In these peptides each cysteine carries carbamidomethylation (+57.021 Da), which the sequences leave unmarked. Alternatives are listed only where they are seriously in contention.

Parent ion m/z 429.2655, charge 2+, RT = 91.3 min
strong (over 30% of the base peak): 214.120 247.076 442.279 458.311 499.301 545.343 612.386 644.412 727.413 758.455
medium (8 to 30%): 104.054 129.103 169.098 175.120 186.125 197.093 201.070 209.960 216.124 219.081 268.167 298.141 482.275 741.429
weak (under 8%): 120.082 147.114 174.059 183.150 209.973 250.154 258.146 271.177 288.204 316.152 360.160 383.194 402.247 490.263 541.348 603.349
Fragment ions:
  175.12 y1
  288.20 y2
  458.31 y4
  545.34 y5
  644.41 y6
  758.46 y7
  214.12 b2
  271.18 y2-NH3
  741.43 y7-NH3
  197.09 b2-NH3
  383.19 b4-NH3
  186.13 a2
  258.15 internal SGL
Call: VNVSGLLR
Assignment confidence: 0.99
Lower-ranked matches: n/a
Formula: C37H68N12O11 | Theoretical neutral mass: 856.5131 Da | Precursor error: +4.0 ppm | Explained intensity: 52% | Cleavages seen: 6 of 7 | Source protein: SAM50-like protein CG7639 (CG7639, Q9V784) | Residues whose order the peaks leave open: G5-L6
Probable co-eluting peptide: MDLPNLR, charge 2, m/z 429.73; its peaks: b2 247.08, b3 360.16, y3 402.25, y4 499.30, y5 612.39, y6 727.41

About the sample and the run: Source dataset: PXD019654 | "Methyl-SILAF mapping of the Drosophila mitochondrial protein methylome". Sample source (organism): Drosophila melanogaster. Digestion of the proteins employed trypsin. Fragment ions were generated by HCD.